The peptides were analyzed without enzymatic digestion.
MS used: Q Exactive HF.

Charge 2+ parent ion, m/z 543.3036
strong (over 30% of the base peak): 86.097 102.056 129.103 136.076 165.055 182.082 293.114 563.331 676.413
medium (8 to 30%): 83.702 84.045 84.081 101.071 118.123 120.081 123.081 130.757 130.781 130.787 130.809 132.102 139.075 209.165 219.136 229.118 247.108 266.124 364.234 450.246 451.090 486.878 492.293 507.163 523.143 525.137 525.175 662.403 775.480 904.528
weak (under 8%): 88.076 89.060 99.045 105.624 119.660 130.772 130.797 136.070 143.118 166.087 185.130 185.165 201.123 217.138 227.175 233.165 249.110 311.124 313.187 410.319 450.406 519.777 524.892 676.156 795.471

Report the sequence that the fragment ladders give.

The neutral mass calculated from the precursor m/z 543.3036 and charge 2+ is 1084.593 Da.

The b ladder begins at 1.007 (a proton) and is read from the N-terminus:
b2 227.175: +226.168 = a gap consistent with L/I + L/I
b3 364.234: +137.059 = H
b4 492.293: +128.059 = Q
b5 563.331: +71.038 = A
b6 676.413: +113.082 = L/I
b7 775.480: +99.067 = V
b8 904.528: +129.048 = E
Whole peptide (MH+, less water) minus the last b ion: 163.06 = Y

The steps fix {226.168}HQALVEY, where a mass stands for residues that they leave open. Any L could be I.

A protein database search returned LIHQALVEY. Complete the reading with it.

226.168 = LI (calculated 226.168)
Its calculated mass is 1084.592 Da, and the precursor gives 1084.593.

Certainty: high
Fragment matches: 182.082 y1 | 311.124 y2 | 227.175 b2 | 364.234 b3 | 492.293 b4 | 563.331 b5 | 676.413 b6 | 775.480 b7 | 904.528 b8 | 293.114 y2-H2O | 209.165 b2-H2O | 185.130 int AL | 201.123 int VE-CO | 229.118 int VE | 266.124 int HQ | 313.187 int QAL | 450.246 int IHQA | 84.045 Imm-E-H2O | 86.097 Imm-L/I | 101.071 Imm-Q | 102.056 Imm-E | 136.076 Imm-Y